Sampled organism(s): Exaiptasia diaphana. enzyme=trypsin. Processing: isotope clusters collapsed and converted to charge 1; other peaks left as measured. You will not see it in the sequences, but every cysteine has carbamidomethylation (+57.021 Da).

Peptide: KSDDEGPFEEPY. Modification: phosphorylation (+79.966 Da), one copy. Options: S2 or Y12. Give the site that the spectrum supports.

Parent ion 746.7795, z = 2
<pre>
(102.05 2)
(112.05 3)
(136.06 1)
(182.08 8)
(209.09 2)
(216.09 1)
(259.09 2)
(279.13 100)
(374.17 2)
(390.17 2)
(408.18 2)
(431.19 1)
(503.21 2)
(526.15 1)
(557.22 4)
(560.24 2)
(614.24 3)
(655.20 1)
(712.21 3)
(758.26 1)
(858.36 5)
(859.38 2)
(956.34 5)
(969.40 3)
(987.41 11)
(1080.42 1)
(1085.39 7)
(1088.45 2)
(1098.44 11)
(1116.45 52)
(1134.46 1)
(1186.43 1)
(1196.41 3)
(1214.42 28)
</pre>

When tested against y_1 at 182.08, y_2 at 279.13 and b_10 at 1214.42, the placement at S2 holds and the placement at Y12 does not. The site is S2: KS(+79.97)DDEGPFEEPY.

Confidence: near certain, 99%
Peak annotations:
102.05  imm E
182.08  y_1
259.09  int(EE)
279.13  y_2
374.17  int(PFE)
390.17  y_3-H2O
408.18  y_3
431.19  int(EGPF)
503.21  int(PFEE)
526.15  b_4
557.22  b_5-H3PO4
614.24  b_6-H3PO4
655.20  b_5
712.21  b_6
858.36  b_8-H3PO4
956.34  b_8
987.41  b_9-H3PO4
1085.39  b_9
1116.45  b_10-H3PO4
1186.43  a_10
1196.41  b_10-H2O
1214.42  b_10